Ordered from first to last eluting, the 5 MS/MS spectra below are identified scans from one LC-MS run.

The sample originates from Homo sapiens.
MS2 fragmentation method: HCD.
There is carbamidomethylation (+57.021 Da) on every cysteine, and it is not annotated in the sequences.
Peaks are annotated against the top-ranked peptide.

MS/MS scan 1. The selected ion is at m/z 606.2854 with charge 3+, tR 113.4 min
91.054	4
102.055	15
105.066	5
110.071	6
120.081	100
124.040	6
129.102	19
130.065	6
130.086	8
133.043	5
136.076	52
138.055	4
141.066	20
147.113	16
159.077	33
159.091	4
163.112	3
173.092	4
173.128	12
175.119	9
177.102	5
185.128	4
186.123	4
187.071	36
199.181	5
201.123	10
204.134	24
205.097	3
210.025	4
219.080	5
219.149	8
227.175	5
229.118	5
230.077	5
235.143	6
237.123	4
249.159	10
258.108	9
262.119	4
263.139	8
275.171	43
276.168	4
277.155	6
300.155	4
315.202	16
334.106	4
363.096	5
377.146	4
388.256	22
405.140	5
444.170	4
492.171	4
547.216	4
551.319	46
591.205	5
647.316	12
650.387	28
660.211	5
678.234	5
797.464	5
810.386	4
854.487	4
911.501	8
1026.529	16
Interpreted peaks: y1 +K at 147.11, y2 +G at 204.13, y3 +A at 275.17, y4 +I at 388.26, y5 +Y at 551.32, y5^2 at 276.17, y6 +V at 650.39, y7 +F at 797.46, y8 +G at 854.49, y9 +G at 911.50, y10 +D at 1026.53, b2 +GE at 187.07, b3 +A at 258.11, b5 +DA at 444.17, b6 +M[Oxidation] at 591.21, b7 +S at 678.23, y1-18 at 129.10, y1-17 at 130.09, y2-18 at 186.12, a2 at 159.08, internal SL-28 at 173.13, internal GF-28 at 177.10, internal IA at 185.13, internal SL at 201.12, internal GF at 205.10, internal AM[Oxidation] at 219.08, internal LD at 229.12, internal DGG at 230.08, internal VY-28 at 235.14, internal YI-28 at 249.16, internal GGF at 262.12, internal VY at 263.14, internal YI at 277.16, internal DAM[Oxidation] at 334.11, internal DGGF at 377.15, imm E at 102.06, imm F at 120.08, imm Y at 136.08
First choice: GEADAM[Oxidation]SLDGGFVYIAGK 0.99
Probably co-isolated: SCDLALLETYCATPAK [z=3] - y3 at 315.20, b3 at 363.10, b5 at 547.22, y6 at 647.32, y7 at 810.39

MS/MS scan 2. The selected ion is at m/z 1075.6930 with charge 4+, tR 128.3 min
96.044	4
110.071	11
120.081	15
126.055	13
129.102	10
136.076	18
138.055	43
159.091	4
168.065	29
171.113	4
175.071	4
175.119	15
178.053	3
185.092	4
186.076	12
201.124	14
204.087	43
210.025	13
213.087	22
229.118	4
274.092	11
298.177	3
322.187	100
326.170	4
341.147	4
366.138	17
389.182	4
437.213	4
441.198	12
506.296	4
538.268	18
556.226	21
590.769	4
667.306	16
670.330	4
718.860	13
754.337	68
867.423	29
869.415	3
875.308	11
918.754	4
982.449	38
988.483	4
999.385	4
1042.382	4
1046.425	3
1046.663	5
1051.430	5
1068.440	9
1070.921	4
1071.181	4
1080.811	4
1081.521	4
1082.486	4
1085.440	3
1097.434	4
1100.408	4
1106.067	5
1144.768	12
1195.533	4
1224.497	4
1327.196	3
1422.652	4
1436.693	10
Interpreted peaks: y1 +R at 175.12, y2 +F at 322.19, y3 +D at 437.21, y4 +T at 538.27, y5 +E at 667.31, y6 +S at 754.34, y7 +I at 867.42, y8 +D at 982.45, y9 +V at 1081.52, y12 +PEN[Deamidated] at 1422.65, a2 at 175.07, precursor-18^4 at 1071.18, internal PD-28 at 185.09, internal IS at 201.12, internal PD at 213.09, internal DI at 229.12, internal PDI at 326.17, internal PDID at 441.20, internal PDIDD at 556.23, imm H at 110.07, imm F at 120.08
First choice: SDGDGRGDACKDDFDHDSVPDIDDICPEN[Deamidated]VDISETDFR 0.85

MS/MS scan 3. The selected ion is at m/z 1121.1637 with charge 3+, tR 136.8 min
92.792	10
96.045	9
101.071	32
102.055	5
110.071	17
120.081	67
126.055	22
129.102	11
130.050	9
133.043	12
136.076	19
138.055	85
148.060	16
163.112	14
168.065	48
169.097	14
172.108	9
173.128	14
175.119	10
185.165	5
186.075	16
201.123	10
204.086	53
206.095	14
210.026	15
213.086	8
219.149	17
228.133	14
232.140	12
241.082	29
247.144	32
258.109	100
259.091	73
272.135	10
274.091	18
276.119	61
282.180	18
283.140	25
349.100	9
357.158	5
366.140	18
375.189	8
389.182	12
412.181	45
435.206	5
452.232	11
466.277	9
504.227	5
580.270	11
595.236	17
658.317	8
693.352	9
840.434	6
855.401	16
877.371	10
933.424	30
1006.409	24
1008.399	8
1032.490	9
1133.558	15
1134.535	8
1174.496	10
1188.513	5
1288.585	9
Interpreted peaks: y1 +E at 148.06, y2 +Q at 276.12, y3 +V at 375.19, y8 at 933.42, y9 +V at 1032.49, y10 +T at 1133.56, b2 +VF at 247.14, b4 +MG at 435.21, b5 +C at 595.24, b8 +PGQ at 877.37, b9 +E at 1006.41, b11 +PA at 1174.50, y1-18 at 130.05, y2-18 at 258.11, y2-17 at 259.09, a2 at 219.15, internal PAL at 282.18, internal PGQ at 283.14, internal MGC at 349.10, internal PGQE at 412.18, internal PGQEPA at 580.27, imm Q at 101.07, imm E at 102.06, imm F at 120.08, imm C(cam) at 133.04
First choice: VFMGCPGQEPALFSTDNDDFTVRN[Deamidated]GETVQE 0.90

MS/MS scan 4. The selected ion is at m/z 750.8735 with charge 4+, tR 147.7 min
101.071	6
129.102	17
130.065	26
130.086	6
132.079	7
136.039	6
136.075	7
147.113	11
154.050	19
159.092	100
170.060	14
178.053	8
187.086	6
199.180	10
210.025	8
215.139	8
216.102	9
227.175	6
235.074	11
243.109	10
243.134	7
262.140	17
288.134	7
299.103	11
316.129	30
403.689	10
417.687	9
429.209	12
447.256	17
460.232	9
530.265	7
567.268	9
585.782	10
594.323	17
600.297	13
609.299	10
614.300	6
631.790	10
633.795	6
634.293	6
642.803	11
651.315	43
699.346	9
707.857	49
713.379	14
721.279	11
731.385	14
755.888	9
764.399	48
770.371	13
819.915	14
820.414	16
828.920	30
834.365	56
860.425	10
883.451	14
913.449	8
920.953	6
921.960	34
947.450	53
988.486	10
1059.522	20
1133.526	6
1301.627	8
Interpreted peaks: y1 +K at 147.11, y2 +D at 262.14, y4 +GK at 447.26, y5 +F at 594.32, y6 +H at 731.39, y7 +E at 860.43, y8 +Q at 988.49, y9 +A at 1059.52, y9^2 at 530.27, y11 +NQ at 1301.63, y11^2 at 651.32, y12^2 +L at 707.86, y13^2 +L at 764.40, y14^2 +E at 828.92, y15^2 +W at 921.96, y1-18 at 129.10, y1-17 at 130.09, y6-18 at 713.38, y10-17^2 at 585.78, y11-17^2 at 642.80, y12-17^2 at 699.35, y13-17^2 at 755.89, y14-18^2 at 819.92, y14-17^2 at 820.41, y15-17^2 at 913.45, internal LI-28 at 199.18, internal EL-28 at 215.14, internal LI at 227.18, internal NQ at 243.11, internal EL at 243.13, internal WE-28 at 288.13, internal WE at 316.13, imm Q at 101.07, imm W at 159.09
First choice: ARSMGGKEDLIWELLNQAQEHFGKDK 0.90

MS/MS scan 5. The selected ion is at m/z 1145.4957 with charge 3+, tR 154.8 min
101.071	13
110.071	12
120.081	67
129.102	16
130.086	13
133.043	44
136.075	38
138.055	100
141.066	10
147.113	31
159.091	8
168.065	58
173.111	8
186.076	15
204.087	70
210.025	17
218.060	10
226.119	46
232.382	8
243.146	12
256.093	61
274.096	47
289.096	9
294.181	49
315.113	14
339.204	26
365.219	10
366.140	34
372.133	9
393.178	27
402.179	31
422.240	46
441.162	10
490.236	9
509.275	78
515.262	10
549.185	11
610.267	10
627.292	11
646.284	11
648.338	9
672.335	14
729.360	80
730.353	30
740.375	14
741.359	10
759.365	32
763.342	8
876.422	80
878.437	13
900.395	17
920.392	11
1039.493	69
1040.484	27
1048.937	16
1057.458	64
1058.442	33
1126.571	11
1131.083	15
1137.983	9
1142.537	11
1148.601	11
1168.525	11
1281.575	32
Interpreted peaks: y1 +K at 147.11, y2 +F at 294.18, y3 +A at 365.22, y4 +G at 422.24, y5 +S at 509.28, y6 +Y at 672.34, y7 +G at 729.36, y8 +F at 876.42, y9 +Y at 1039.49, y11 +NQ at 1281.58, y16^2 at 900.40, y19^2 +PGC at 1057.46, b6 at 646.28, b7 +L at 759.37, y1-18 at 129.10, y1-17 at 130.09, y19-17^2 at 1048.94, b2-18 at 141.07, b3-18 at 256.09, b7-18 at 741.36, b10-18 at 1142.54, internal GC at 218.06, internal PQ at 226.12, internal CQ at 289.10, internal CPG at 315.11, internal PQL at 339.20, internal PGCG at 372.13, internal QLC at 402.18, internal LCQL at 515.26, internal PQLCQ at 627.29, internal PQLCQL at 740.38, imm Q at 101.07, imm F at 120.08, imm C(cam) at 133.04, imm Y at 136.08
First choice: GTDFPQLCQLCPGCGCSTLNQYFGYSGAFK selected as M+1 0.90